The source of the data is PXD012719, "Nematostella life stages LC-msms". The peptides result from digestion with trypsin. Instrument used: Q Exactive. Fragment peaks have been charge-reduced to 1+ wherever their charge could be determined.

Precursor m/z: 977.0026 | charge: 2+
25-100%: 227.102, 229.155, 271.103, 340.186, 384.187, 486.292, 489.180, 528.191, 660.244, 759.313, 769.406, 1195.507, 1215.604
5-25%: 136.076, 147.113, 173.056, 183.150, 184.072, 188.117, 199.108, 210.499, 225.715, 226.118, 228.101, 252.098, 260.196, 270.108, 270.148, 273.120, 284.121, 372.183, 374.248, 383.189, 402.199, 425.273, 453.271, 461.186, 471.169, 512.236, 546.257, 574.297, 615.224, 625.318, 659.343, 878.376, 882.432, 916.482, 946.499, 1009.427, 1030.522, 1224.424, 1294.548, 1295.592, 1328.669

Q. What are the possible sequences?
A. (carb)-ELPELINANFPADPEIK
Assignment confidence: fairly confident, 90%

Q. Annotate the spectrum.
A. 147.113 [y1], 173.056 [b1], 260.196 [y2], 340.186 [int. LPE], 383.189 [b3], 453.271 [int. LPEL], 486.292 [y4], 512.236 [b4], 625.318 [b5], 769.406 [y7], 916.482 [y8], 1030.522 [y9], 1215.604 [y11], 1328.669 [y12]

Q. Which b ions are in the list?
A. b1, b3, b4 and b5.